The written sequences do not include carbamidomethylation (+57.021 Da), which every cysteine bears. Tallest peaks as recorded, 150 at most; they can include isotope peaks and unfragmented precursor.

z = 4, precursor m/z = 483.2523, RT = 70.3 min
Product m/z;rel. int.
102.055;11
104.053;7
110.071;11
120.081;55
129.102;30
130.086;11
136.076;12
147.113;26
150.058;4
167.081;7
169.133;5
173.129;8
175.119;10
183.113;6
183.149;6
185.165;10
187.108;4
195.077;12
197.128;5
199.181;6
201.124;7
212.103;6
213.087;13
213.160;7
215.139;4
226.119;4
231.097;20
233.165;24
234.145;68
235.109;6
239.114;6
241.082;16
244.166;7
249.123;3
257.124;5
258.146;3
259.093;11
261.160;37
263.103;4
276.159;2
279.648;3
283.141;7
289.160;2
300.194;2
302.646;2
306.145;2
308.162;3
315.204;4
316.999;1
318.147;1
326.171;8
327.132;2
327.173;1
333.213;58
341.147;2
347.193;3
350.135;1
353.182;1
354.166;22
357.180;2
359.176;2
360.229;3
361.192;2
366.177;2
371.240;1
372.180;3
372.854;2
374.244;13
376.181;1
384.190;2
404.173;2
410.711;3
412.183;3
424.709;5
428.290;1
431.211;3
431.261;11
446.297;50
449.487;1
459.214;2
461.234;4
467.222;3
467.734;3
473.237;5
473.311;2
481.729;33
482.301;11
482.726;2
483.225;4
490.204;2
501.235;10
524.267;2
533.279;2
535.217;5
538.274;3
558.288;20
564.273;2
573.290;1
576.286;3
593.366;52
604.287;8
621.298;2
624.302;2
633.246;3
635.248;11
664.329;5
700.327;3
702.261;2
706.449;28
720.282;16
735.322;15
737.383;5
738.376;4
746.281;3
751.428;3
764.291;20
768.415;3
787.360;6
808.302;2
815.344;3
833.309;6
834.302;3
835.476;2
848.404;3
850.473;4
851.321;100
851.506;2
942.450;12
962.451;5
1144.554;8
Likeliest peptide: THVEHMLNLSPLPNAEK 0.90
Mods: none
Formula: C84H136N24O26S
Monoisotopic mass: 1928.9778 Da
Backbone bonds with an ion: 13 of 16
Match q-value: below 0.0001
Precursor neutral mass: 1928.980 Da
Marked peaks: 147.11: y1; 276.16: y2; 347.19: y3; 461.23: y4; 558.29: y5; 279.65: y5^2; 768.42: y7; 239.11: b2; 467.22: b4; 604.29: b5; 302.65: b5^2; 735.32: b6; 848.40: b7; 424.71: b7^2; 962.45: b8; 538.27: b9^2; 359.18: b9^3; 129.10: y1-H2O; 130.09: y1-NH3; 258.15: y2-H2O; 533.28: y10-NH3^2; 1144.55: b10-H2O; 621.30: b11-H2O^2; 576.29: a5; 102.06: imm. E; 104.05: imm. M; 110.07: imm. H
Likely interfering peptide: EELFIVSK, charge 2, m/z 482.77; its peaks: 234.15: y2; 259.09: b2; 333.21: y3; 446.30: y4; 593.37: y5; 706.45: y6

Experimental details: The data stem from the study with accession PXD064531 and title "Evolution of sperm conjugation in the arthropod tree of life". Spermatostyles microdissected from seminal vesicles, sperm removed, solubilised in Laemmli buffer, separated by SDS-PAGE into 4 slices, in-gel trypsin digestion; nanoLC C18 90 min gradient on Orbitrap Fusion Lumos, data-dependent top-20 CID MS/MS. Experimental condition: organism: Cuerna striata; material: spermatostyles (pooled from several males); extract: SDS-PAGE gel slice, in-gel tryptic digest; fraction: gel slice 4. Digestion of the proteins employed trypsin. The instrument used was Orbitrap Fusion Lumos.